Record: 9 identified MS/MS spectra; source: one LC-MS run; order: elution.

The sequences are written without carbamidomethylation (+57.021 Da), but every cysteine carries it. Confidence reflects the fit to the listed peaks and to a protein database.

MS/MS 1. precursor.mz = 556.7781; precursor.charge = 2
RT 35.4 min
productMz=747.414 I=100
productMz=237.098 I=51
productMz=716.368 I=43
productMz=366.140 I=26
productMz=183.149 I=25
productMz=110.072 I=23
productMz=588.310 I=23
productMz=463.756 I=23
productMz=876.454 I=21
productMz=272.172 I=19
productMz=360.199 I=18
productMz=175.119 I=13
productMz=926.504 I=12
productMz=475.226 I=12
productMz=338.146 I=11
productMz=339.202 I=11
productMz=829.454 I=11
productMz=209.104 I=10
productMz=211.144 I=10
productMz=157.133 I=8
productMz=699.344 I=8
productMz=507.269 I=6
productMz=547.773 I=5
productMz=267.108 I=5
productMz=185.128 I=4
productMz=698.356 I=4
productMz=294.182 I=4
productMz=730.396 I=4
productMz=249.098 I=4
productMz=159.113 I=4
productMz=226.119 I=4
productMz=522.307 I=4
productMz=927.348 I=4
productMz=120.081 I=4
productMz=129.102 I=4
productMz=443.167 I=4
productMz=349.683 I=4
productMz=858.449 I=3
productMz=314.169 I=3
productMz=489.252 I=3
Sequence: [Acetyl]-GHEPQSFIR, probability 99%
Annotated peaks:
productMz=747.414 I=100 ann=y6
productMz=237.098 I=51 ann=b2
productMz=716.368 I=43 ann=unassigned
productMz=366.140 I=26 ann=b3
productMz=183.149 I=25 ann=unassigned
productMz=110.072 I=23 ann=imm. H
productMz=588.310 I=23 ann=unassigned
productMz=463.756 I=23 ann=unassigned
productMz=876.454 I=21 ann=y7
productMz=272.172 I=19 ann=unassigned
productMz=360.199 I=18 ann=unassigned
productMz=175.119 I=13 ann=y1
productMz=926.504 I=12 ann=unassigned
productMz=475.226 I=12 ann=unassigned
productMz=338.146 I=11 ann=a3
productMz=339.202 I=11 ann=unassigned
productMz=829.454 I=11 ann=unassigned
productMz=209.104 I=10 ann=a2
productMz=211.144 I=10 ann=unassigned
productMz=157.133 I=8 ann=unassigned
productMz=699.344 I=8 ann=unassigned
productMz=507.269 I=6 ann=unassigned
productMz=547.773 I=5 ann=p-H2O++
productMz=267.108 I=5 ann=internal-HE
productMz=185.128 I=4 ann=unassigned
productMz=698.356 I=4 ann=unassigned
productMz=294.182 I=4 ann=unassigned
productMz=730.396 I=4 ann=unassigned
productMz=249.098 I=4 ann=internal-HE-H2O
productMz=159.113 I=4 ann=unassigned
productMz=226.119 I=4 ann=internal-PQ
productMz=522.307 I=4 ann=y4
productMz=927.348 I=4 ann=unassigned
productMz=120.081 I=4 ann=imm. F
productMz=129.102 I=4 ann=unassigned
productMz=443.167 I=4 ann=unassigned
productMz=349.683 I=4 ann=unassigned
productMz=858.449 I=3 ann=y7-H2O
productMz=314.169 I=3 ann=unassigned
productMz=489.252 I=3 ann=unassigned

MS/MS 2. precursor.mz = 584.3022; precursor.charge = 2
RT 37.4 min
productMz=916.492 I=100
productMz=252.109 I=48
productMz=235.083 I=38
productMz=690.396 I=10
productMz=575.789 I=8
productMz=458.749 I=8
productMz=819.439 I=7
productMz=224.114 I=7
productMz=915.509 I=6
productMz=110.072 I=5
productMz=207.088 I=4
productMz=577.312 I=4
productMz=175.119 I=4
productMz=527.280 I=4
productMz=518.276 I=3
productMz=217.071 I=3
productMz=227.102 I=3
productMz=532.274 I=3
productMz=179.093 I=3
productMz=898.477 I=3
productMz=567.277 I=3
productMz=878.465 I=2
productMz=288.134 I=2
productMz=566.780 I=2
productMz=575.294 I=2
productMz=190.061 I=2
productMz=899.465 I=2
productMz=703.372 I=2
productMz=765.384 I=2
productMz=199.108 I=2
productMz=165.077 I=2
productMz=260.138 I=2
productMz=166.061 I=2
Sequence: NHPQ[Deamidated]LSAMIR, probability 99%
Annotated peaks:
productMz=916.492 I=100 ann=y8
productMz=252.109 I=48 ann=b2
productMz=235.083 I=38 ann=b2-NH3
productMz=690.396 I=10 ann=y6
productMz=575.789 I=8 ann=p-NH3++
productMz=458.749 I=8 ann=y8++
productMz=819.439 I=7 ann=y7
productMz=224.114 I=7 ann=a2
productMz=915.509 I=6 ann=unassigned
productMz=110.072 I=5 ann=imm. H
productMz=207.088 I=4 ann=unassigned
productMz=577.312 I=4 ann=y5
productMz=175.119 I=4 ann=y1
productMz=527.280 I=4 ann=y9++
productMz=518.276 I=3 ann=y9-H2O++
productMz=217.071 I=3 ann=unassigned
productMz=227.102 I=3 ann=internal-PQ[Deamidated]
productMz=532.274 I=3 ann=unassigned
productMz=179.093 I=3 ann=unassigned
productMz=898.477 I=3 ann=y8-H2O
productMz=567.277 I=3 ann=unassigned
productMz=878.465 I=2 ann=unassigned
productMz=288.134 I=2 ann=unassigned
productMz=566.780 I=2 ann=unassigned
productMz=575.294 I=2 ann=p-H2O++
productMz=190.061 I=2 ann=unassigned
productMz=899.465 I=2 ann=y8-NH3
productMz=703.372 I=2 ann=unassigned
productMz=765.384 I=2 ann=unassigned
productMz=199.108 I=2 ann=internal-PQ[Deamidated]-CO
productMz=165.077 I=2 ann=unassigned
productMz=260.138 I=2 ann=unassigned
productMz=166.061 I=2 ann=unassigned

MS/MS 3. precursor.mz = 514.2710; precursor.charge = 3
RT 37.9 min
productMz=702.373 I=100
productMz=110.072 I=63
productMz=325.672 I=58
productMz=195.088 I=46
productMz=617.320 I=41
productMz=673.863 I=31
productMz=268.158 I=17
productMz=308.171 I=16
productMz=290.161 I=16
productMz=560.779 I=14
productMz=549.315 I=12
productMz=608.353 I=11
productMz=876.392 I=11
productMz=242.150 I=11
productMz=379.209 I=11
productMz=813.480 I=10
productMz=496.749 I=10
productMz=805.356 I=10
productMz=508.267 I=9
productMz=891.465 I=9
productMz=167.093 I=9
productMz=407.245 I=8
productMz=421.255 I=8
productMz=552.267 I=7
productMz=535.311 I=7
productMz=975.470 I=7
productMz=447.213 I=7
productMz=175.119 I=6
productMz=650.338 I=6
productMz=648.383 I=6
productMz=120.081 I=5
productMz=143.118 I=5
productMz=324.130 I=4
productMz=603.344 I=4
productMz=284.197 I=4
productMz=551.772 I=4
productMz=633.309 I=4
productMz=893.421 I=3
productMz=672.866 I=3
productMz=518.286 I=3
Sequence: HGILQVAGDDRFGR, probability 99%
Annotated peaks:
productMz=702.373 I=100 ann=y13++
productMz=110.072 I=63 ann=imm. H
productMz=325.672 I=58 ann=y5++
productMz=195.088 I=46 ann=b2
productMz=617.320 I=41 ann=y11++
productMz=673.863 I=31 ann=y12++
productMz=268.158 I=17 ann=y4++
productMz=308.171 I=16 ann=b3
productMz=290.161 I=16 ann=b3-H2O
productMz=560.779 I=14 ann=y10++
productMz=549.315 I=12 ann=b5
productMz=608.353 I=11 ann=unassigned
productMz=876.392 I=11 ann=y8-NH3
productMz=242.150 I=11 ann=internal-LQ
productMz=379.209 I=11 ann=y3
productMz=813.480 I=10 ann=unassigned
productMz=496.749 I=10 ann=y9++
productMz=805.356 I=10 ann=y7-NH3
productMz=508.267 I=9 ann=p-H2O+++
productMz=891.465 I=9 ann=b9
productMz=167.093 I=9 ann=a2
productMz=407.245 I=8 ann=unassigned
productMz=421.255 I=8 ann=b4
productMz=552.267 I=7 ann=y10-NH3++
productMz=535.311 I=7 ann=y4
productMz=975.470 I=7 ann=y9-NH3
productMz=447.213 I=7 ann=y8++
productMz=175.119 I=6 ann=y1
productMz=650.338 I=6 ann=y5
productMz=648.383 I=6 ann=b6
productMz=120.081 I=5 ann=imm. F
productMz=143.118 I=5 ann=unassigned
productMz=324.130 I=4 ann=unassigned
productMz=603.344 I=4 ann=unassigned
productMz=284.197 I=4 ann=internal-GIL
productMz=551.772 I=4 ann=y10-H2O++
productMz=633.309 I=4 ann=y5-NH3
productMz=893.421 I=3 ann=y8
productMz=672.866 I=3 ann=unassigned
productMz=518.286 I=3 ann=y4-NH3

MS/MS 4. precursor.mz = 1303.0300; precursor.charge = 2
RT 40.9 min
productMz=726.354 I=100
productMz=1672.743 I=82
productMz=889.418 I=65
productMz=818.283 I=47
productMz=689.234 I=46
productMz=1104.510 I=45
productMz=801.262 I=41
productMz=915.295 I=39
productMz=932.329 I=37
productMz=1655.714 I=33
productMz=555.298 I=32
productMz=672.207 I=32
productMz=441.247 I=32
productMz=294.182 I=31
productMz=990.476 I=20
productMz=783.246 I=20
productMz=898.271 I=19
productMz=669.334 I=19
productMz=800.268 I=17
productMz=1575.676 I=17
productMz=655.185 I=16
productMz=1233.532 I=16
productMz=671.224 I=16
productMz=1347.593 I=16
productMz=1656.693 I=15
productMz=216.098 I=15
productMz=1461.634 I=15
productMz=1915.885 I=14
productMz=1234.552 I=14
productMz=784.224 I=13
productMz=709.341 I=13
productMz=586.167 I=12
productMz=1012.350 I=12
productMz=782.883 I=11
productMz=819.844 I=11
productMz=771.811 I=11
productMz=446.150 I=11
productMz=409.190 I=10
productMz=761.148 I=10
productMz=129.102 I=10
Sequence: NTDDNEENPNNNENTYGNNFFK as its M+1 isotope, probability 90%
Annotated peaks:
productMz=726.354 I=100 ann=y6
productMz=1672.743 I=82 ann=y14
productMz=889.418 I=65 ann=y7
productMz=818.283 I=47 ann=b7
productMz=689.234 I=46 ann=b6
productMz=1104.510 I=45 ann=y9
productMz=801.262 I=41 ann=b7-NH3
productMz=915.295 I=39 ann=b8-NH3
productMz=932.329 I=37 ann=b8
productMz=1655.714 I=33 ann=y14-NH3
productMz=555.298 I=32 ann=y4
productMz=672.207 I=32 ann=b6-NH3
productMz=441.247 I=32 ann=y3
productMz=294.182 I=31 ann=y2
productMz=990.476 I=20 ann=y8
productMz=783.246 I=20 ann=unassigned
productMz=898.271 I=19 ann=unassigned
productMz=669.334 I=19 ann=y5
productMz=800.268 I=17 ann=b7-H2O
productMz=1575.676 I=17 ann=y13
productMz=655.185 I=16 ann=unassigned
productMz=1233.532 I=16 ann=y10
productMz=671.224 I=16 ann=b6-H2O
productMz=1347.593 I=16 ann=y11
productMz=1656.693 I=15 ann=unassigned
productMz=216.098 I=15 ann=b2
productMz=1461.634 I=15 ann=y12
productMz=1915.885 I=14 ann=unassigned
productMz=1234.552 I=14 ann=unassigned
productMz=784.224 I=13 ann=unassigned
productMz=709.341 I=13 ann=unassigned
productMz=586.167 I=12 ann=unassigned
productMz=1012.350 I=12 ann=b9-NH3
productMz=782.883 I=11 ann=unassigned
productMz=819.844 I=11 ann=unassigned
productMz=771.811 I=11 ann=unassigned
productMz=446.150 I=11 ann=b4
productMz=409.190 I=10 ann=unassigned
productMz=761.148 I=10 ann=unassigned
productMz=129.102 I=10 ann=y1-H2O

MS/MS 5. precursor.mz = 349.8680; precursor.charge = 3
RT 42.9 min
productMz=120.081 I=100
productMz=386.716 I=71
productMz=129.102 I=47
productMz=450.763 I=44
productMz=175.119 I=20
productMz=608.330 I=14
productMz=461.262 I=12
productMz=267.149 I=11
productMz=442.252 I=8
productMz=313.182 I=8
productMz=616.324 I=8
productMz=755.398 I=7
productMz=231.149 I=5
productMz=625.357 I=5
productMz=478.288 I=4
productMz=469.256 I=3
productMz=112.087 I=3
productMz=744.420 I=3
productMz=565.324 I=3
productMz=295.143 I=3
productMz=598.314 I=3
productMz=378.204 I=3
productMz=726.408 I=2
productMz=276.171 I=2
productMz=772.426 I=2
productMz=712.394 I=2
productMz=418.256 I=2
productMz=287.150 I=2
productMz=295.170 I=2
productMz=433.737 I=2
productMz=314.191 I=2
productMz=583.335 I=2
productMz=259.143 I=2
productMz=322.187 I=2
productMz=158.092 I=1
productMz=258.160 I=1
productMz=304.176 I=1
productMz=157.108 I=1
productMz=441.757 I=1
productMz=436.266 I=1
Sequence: FKFFFRR, probability 98%
Annotated peaks:
productMz=120.081 I=100 ann=imm. F
productMz=386.716 I=71 ann=y5++
productMz=129.102 I=47 ann=unassigned
productMz=450.763 I=44 ann=y6++
productMz=175.119 I=20 ann=y1
productMz=608.330 I=14 ann=y4-NH3
productMz=461.262 I=12 ann=y3-NH3
productMz=267.149 I=11 ann=internal-FF-CO
productMz=442.252 I=8 ann=y6-NH3++
productMz=313.182 I=8 ann=y4++
productMz=616.324 I=8 ann=unassigned
productMz=755.398 I=7 ann=y5-NH3
productMz=231.149 I=5 ann=unassigned
productMz=625.357 I=5 ann=y4
productMz=478.288 I=4 ann=y3
productMz=469.256 I=3 ann=unassigned
productMz=112.087 I=3 ann=imm. R-NH3
productMz=744.420 I=3 ann=unassigned
productMz=565.324 I=3 ann=unassigned
productMz=295.143 I=3 ann=internal-FF
productMz=598.314 I=3 ann=internal-FFFR
productMz=378.204 I=3 ann=y5-NH3++
productMz=726.408 I=2 ann=unassigned
productMz=276.171 I=2 ann=b2
productMz=772.426 I=2 ann=y5
productMz=712.394 I=2 ann=unassigned
productMz=418.256 I=2 ann=unassigned
productMz=287.150 I=2 ann=unassigned
productMz=295.170 I=2 ann=unassigned
productMz=433.737 I=2 ann=unassigned
productMz=314.191 I=2 ann=y2-NH3
productMz=583.335 I=2 ann=unassigned
productMz=259.143 I=2 ann=b2-NH3
productMz=322.187 I=2 ann=unassigned
productMz=158.092 I=1 ann=y1-NH3
productMz=258.160 I=1 ann=b2-H2O
productMz=304.176 I=1 ann=internal-FR
productMz=157.108 I=1 ann=y1-H2O
productMz=441.757 I=1 ann=unassigned
productMz=436.266 I=1 ann=unassigned

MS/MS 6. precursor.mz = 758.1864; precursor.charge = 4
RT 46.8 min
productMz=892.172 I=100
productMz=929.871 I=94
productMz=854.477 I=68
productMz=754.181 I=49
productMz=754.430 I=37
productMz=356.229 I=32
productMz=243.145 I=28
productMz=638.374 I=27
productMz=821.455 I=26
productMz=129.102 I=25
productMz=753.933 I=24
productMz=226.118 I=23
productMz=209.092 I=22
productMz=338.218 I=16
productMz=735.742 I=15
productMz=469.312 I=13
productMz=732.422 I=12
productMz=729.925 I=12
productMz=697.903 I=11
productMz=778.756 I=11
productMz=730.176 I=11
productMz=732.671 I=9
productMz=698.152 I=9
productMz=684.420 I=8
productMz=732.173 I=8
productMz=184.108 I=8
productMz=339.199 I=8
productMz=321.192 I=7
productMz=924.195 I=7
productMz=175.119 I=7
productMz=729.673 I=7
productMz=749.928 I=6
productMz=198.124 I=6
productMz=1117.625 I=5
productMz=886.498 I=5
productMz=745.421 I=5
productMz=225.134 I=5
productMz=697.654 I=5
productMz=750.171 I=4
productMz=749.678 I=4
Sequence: NKLIVKEYEVRSSGRVVSLSTPIIWR, probability 90%
Annotated peaks:
productMz=892.172 I=100 ann=y23+++
productMz=929.871 I=94 ann=y24+++
productMz=854.477 I=68 ann=y22+++
productMz=754.181 I=49 ann=p-NH3++++ iso1
productMz=754.430 I=37 ann=p-NH3++++ iso2
productMz=356.229 I=32 ann=b3
productMz=243.145 I=28 ann=b2
productMz=638.374 I=27 ann=y17+++
productMz=821.455 I=26 ann=y21+++
productMz=129.102 I=25 ann=unassigned
productMz=753.933 I=24 ann=p-NH3++++
productMz=226.118 I=23 ann=b2-NH3
productMz=209.092 I=22 ann=unassigned
productMz=338.218 I=16 ann=b3-H2O
productMz=735.742 I=15 ann=y19+++
productMz=469.312 I=13 ann=b4
productMz=732.422 I=12 ann=unassigned
productMz=729.925 I=12 ann=y25++++ iso1
productMz=697.903 I=11 ann=y24++++ iso1
productMz=778.756 I=11 ann=y20+++
productMz=730.176 I=11 ann=y25++++ iso2
productMz=732.671 I=9 ann=unassigned
productMz=698.152 I=9 ann=y24++++ iso2
productMz=684.420 I=8 ann=y5
productMz=732.173 I=8 ann=unassigned
productMz=184.108 I=8 ann=unassigned
productMz=339.199 I=8 ann=b3-NH3
productMz=321.192 I=7 ann=unassigned
productMz=924.195 I=7 ann=unassigned
productMz=175.119 I=7 ann=y1
productMz=729.673 I=7 ann=y25++++
productMz=749.928 I=6 ann=unassigned
productMz=198.124 I=6 ann=unassigned
productMz=1117.625 I=5 ann=b9
productMz=886.498 I=5 ann=unassigned
productMz=745.421 I=5 ann=unassigned
productMz=225.134 I=5 ann=b2-H2O
productMz=697.654 I=5 ann=y24++++
productMz=750.171 I=4 ann=unassigned
productMz=749.678 I=4 ann=unassigned

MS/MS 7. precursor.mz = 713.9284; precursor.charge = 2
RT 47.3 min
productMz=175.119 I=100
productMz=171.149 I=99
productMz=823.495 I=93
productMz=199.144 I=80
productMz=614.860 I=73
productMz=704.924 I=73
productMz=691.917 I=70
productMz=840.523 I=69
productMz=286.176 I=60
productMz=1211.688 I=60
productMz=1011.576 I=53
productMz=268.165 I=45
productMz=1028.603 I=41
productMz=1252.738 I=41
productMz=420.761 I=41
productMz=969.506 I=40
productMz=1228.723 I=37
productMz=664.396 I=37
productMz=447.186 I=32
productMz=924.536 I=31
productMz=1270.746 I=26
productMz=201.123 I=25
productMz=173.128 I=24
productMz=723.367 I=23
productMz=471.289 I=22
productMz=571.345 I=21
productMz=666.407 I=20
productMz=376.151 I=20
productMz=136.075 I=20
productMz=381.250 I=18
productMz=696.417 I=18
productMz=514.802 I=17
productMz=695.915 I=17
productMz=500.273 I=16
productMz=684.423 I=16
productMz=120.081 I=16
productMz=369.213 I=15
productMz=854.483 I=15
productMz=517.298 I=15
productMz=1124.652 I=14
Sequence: VVSLSTPIIWRR, probability 99%
Annotated peaks:
productMz=175.119 I=100 ann=y1
productMz=171.149 I=99 ann=a2
productMz=823.495 I=93 ann=y6-NH3
productMz=199.144 I=80 ann=b2
productMz=614.860 I=73 ann=y10++
productMz=704.924 I=73 ann=p-H2O++
productMz=691.917 I=70 ann=unassigned
productMz=840.523 I=69 ann=y6
productMz=286.176 I=60 ann=b3
productMz=1211.688 I=60 ann=y10-NH3
productMz=1011.576 I=53 ann=y8-NH3
productMz=268.165 I=45 ann=b3-H2O
productMz=1028.603 I=41 ann=y8
productMz=1252.738 I=41 ann=b11
productMz=420.761 I=41 ann=y6++
productMz=969.506 I=40 ann=unassigned
productMz=1228.723 I=37 ann=y10
productMz=664.396 I=37 ann=y11++
productMz=447.186 I=32 ann=unassigned
productMz=924.536 I=31 ann=y7-NH3
productMz=1270.746 I=26 ann=unassigned
productMz=201.123 I=25 ann=internal-SL
productMz=173.128 I=24 ann=internal-SL-CO
productMz=723.367 I=23 ann=unassigned
productMz=471.289 I=22 ann=y7++
productMz=571.345 I=21 ann=y9++
productMz=666.407 I=20 ann=internal-PIIWR
productMz=376.151 I=20 ann=unassigned
productMz=136.075 I=20 ann=unassigned
productMz=381.250 I=18 ann=b4-H2O
productMz=696.417 I=18 ann=unassigned
productMz=514.802 I=17 ann=y8++
productMz=695.915 I=17 ann=unassigned
productMz=500.273 I=16 ann=y3-NH3
productMz=684.423 I=16 ann=unassigned
productMz=120.081 I=16 ann=unassigned
productMz=369.213 I=15 ann=unassigned
productMz=854.483 I=15 ann=unassigned
productMz=517.298 I=15 ann=y3
productMz=1124.652 I=14 ann=y9-NH3

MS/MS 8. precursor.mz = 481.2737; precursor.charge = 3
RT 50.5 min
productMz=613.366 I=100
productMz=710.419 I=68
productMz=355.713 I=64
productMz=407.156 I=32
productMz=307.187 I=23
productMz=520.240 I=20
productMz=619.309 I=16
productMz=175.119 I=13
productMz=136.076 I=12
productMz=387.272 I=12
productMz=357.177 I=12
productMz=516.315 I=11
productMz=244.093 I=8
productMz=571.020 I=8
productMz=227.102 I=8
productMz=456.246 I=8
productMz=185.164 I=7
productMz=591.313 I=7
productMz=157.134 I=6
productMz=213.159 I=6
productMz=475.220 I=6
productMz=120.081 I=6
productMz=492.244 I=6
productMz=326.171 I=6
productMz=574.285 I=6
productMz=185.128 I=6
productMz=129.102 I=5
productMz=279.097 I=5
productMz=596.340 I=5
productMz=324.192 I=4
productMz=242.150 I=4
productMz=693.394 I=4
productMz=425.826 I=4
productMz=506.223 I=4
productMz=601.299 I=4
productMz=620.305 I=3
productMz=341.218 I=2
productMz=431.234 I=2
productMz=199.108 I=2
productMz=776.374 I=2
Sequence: YDQLVIPPEVLR, probability 99%
Annotated peaks:
productMz=613.366 I=100 ann=y5
productMz=710.419 I=68 ann=y6
productMz=355.713 I=64 ann=y6++
productMz=407.156 I=32 ann=b3
productMz=307.187 I=23 ann=y5++
productMz=520.240 I=20 ann=b4
productMz=619.309 I=16 ann=b5
productMz=175.119 I=13 ann=y1
productMz=136.076 I=12 ann=imm. Y
productMz=387.272 I=12 ann=y3
productMz=357.177 I=12 ann=internal-DQL
productMz=516.315 I=11 ann=y4
productMz=244.093 I=8 ann=internal-DQ
productMz=571.020 I=8 ann=unassigned
productMz=227.102 I=8 ann=internal-PE
productMz=456.246 I=8 ann=internal-DQLV
productMz=185.164 I=7 ann=internal-LV-CO
productMz=591.313 I=7 ann=a5
productMz=157.134 I=6 ann=unassigned
productMz=213.159 I=6 ann=internal-LV
productMz=475.220 I=6 ann=unassigned
productMz=120.081 I=6 ann=unassigned
productMz=492.244 I=6 ann=a4
productMz=326.171 I=6 ann=internal-PEV
productMz=574.285 I=6 ann=unassigned
productMz=185.128 I=6 ann=unassigned
productMz=129.102 I=5 ann=unassigned
productMz=279.097 I=5 ann=b2
productMz=596.340 I=5 ann=y5-NH3
productMz=324.192 I=4 ann=unassigned
productMz=242.150 I=4 ann=internal-QL
productMz=693.394 I=4 ann=y6-NH3
productMz=425.826 I=4 ann=unassigned
productMz=506.223 I=4 ann=unassigned
productMz=601.299 I=4 ann=b5-H2O
productMz=620.305 I=3 ann=unassigned
productMz=341.218 I=2 ann=internal-QLV
productMz=431.234 I=2 ann=unassigned
productMz=199.108 I=2 ann=internal-PE-CO
productMz=776.374 I=2 ann=unassigned

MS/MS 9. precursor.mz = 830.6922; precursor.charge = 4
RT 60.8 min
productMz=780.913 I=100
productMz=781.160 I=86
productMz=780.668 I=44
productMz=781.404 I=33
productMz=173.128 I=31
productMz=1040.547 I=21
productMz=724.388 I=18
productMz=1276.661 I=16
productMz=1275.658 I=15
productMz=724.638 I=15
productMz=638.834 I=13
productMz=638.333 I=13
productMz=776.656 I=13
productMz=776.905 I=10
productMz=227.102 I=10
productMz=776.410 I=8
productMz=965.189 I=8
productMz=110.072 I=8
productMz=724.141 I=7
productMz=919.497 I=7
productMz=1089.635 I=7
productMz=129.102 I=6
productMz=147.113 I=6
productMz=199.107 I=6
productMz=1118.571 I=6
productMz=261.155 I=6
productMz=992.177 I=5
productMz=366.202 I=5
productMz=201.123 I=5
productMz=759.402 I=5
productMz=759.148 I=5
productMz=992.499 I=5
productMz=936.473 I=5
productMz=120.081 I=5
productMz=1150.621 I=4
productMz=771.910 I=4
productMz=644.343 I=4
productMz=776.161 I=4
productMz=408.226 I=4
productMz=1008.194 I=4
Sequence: SLPEHNYVVLRYLMGFLHAVSRESIFNK, probability 90%
Annotated peaks:
productMz=780.913 I=100 ann=unassigned
productMz=781.160 I=86 ann=unassigned
productMz=780.668 I=44 ann=unassigned
productMz=781.404 I=33 ann=unassigned
productMz=173.128 I=31 ann=a2
productMz=1040.547 I=21 ann=y26+++
productMz=724.388 I=18 ann=unassigned
productMz=1276.661 I=16 ann=unassigned
productMz=1275.658 I=15 ann=unassigned
productMz=724.638 I=15 ann=unassigned
productMz=638.834 I=13 ann=unassigned
productMz=638.333 I=13 ann=unassigned
productMz=776.656 I=13 ann=unassigned
productMz=776.905 I=10 ann=unassigned
productMz=227.102 I=10 ann=unassigned
productMz=776.410 I=8 ann=unassigned
productMz=965.189 I=8 ann=y24+++
productMz=110.072 I=8 ann=imm. H
productMz=724.141 I=7 ann=unassigned
productMz=919.497 I=7 ann=y23+++
productMz=1089.635 I=7 ann=unassigned
productMz=129.102 I=6 ann=y1-H2O
productMz=147.113 I=6 ann=y1
productMz=199.107 I=6 ann=unassigned
productMz=1118.571 I=6 ann=unassigned
productMz=261.155 I=6 ann=y2
productMz=992.177 I=5 ann=unassigned
productMz=366.202 I=5 ann=unassigned
productMz=201.123 I=5 ann=b2
productMz=759.402 I=5 ann=unassigned
productMz=759.148 I=5 ann=unassigned
productMz=992.499 I=5 ann=unassigned
productMz=936.473 I=5 ann=unassigned
productMz=120.081 I=5 ann=imm. F
productMz=1150.621 I=4 ann=y10
productMz=771.910 I=4 ann=unassigned
productMz=644.343 I=4 ann=y11++
productMz=776.161 I=4 ann=unassigned
productMz=408.226 I=4 ann=y3
productMz=1008.194 I=4 ann=y25+++

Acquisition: The sample comes from Homo sapiens. Protein cleavage by trypsin. Ion dissociation was performed by HCD.